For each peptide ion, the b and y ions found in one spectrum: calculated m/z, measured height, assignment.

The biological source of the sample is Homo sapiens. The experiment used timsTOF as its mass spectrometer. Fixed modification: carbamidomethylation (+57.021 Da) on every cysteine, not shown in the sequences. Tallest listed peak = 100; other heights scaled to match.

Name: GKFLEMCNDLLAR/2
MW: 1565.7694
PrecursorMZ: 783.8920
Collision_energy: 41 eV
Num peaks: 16
333.1921 69 b3
359.2401 24 y3
446.2762 53 b4
472.3242 51 y4
575.3188 38 b5
587.3511 26 y5
701.3940 77 y6
706.3593 52 b6
861.4247 100 y7
866.3899 68 b7
980.4329 66 b8
992.4652 52 y8
1121.5078 27 y9
1208.5438 31 b10
1234.5918 54 y10
1381.6603 31 y11

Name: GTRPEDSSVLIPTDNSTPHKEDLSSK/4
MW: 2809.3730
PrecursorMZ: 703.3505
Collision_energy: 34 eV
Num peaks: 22
415.6856 58 b8²⁺
434.2609 56 y4
465.2198 35 b9²⁺
520.7722 100 y9²⁺
521.7618 73 b10²⁺
541.2729 55 b5
549.2878 43 y5
578.3038 81 b11²⁺
656.2998 48 b6
729.3470 90 y13²⁺
779.8708 49 y14²⁺
806.4254 28 y7
828.3972 65 y15²⁺
830.3639 60 b8
885.9288 94 b17²⁺
929.4323 75 b9
941.4813 52 y17²⁺
943.4843 37 y8
1040.5371 31 y9
1042.5164 28 b10
1141.5848 25 y10
1155.6005 27 b11

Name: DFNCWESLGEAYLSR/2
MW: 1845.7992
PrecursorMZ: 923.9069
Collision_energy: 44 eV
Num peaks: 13
263.1026 100 b2
375.2350 52 y3
377.1456 72 b3
537.1762 46 b4
538.2984 39 y4
609.3355 8 y5
795.3995 77 y7
852.2981 39 b6
908.4836 46 y8
995.5156 61 y9
1109.4357 61 b9
1124.5582 16 y10
1470.6682 21 y12

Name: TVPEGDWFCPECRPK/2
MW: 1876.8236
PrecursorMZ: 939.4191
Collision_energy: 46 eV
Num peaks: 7
689.3399 94 y5
786.3927 43 y6
932.4149 98 b8
946.4233 40 y7
1093.4917 57 y8
1394.5980 17 y10
1451.6195 100 y11

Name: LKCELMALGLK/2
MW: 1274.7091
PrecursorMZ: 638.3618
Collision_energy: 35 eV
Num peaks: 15
260.1969 23 y2
317.2183 36 y3
402.2169 25 b3
430.3024 46 y4
501.3395 27 y5
531.2595 24 b4
632.3800 33 y6
644.3436 22 b5
745.4641 61 y7
775.3841 22 b6
846.4212 35 b7
874.5067 33 y8
1016.5267 31 b9
1034.5374 100 y9
1162.6323 20 y10

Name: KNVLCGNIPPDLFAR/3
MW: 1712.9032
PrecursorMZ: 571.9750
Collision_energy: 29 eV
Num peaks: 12
393.2245 58 y3
408.2242 90 y7²⁺
450.2420 100 b8²⁺
455.2976 24 b4
506.3085 60 y4
615.3283 35 b5
621.3355 41 y5
672.3497 57 b6
718.3882 89 y6
786.3927 66 b7
815.4410 78 y7
899.4767 23 b8

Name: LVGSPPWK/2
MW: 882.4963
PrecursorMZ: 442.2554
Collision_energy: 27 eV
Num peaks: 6
333.1921 19 y2
430.2449 21 y3
527.2977 80 y4
614.3297 19 y5
671.3511 100 y6
770.4196 18 y7

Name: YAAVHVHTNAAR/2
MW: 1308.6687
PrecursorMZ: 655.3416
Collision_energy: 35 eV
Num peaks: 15
235.1077 26 b2
306.1448 48 b3
405.2133 24 b4
431.2361 26 y4
532.2838 27 y5
542.2722 41 b5
641.3406 8 b6
669.3427 42 y6
768.4111 100 y7
778.3995 25 b7
905.4700 23 y8
1004.5385 11 y9
1064.5272 47 b10
1075.5756 9 y10
1146.6127 20 y11